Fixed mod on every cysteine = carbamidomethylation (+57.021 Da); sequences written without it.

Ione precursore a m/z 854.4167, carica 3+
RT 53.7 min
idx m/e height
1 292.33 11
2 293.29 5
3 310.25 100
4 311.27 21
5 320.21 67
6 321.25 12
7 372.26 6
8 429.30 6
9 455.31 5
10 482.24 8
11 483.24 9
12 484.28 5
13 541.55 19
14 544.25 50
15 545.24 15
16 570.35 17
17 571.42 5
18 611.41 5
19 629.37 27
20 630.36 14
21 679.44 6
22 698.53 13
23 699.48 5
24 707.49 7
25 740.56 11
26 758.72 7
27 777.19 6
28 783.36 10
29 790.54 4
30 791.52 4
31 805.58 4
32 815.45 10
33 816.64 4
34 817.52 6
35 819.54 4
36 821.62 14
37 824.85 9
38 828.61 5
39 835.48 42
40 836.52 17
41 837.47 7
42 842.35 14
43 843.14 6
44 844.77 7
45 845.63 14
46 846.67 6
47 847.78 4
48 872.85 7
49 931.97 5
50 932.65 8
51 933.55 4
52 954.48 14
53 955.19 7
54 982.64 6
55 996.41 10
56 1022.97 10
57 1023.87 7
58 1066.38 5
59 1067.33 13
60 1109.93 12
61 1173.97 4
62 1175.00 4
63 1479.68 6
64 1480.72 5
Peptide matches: no reliable match

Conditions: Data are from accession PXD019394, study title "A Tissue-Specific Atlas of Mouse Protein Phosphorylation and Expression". Sample origin: Mus musculus. Sample conditions: run type: fraction series; material: brain; extract: whole proteome, in-gel tryptic digest; fraction: 4. The protein sample was treated with trypsin for digestion. MS instrument: LTQ Orbitrap | fragmentation: CID. MS2 resolution: low (0.5 m/z tolerance).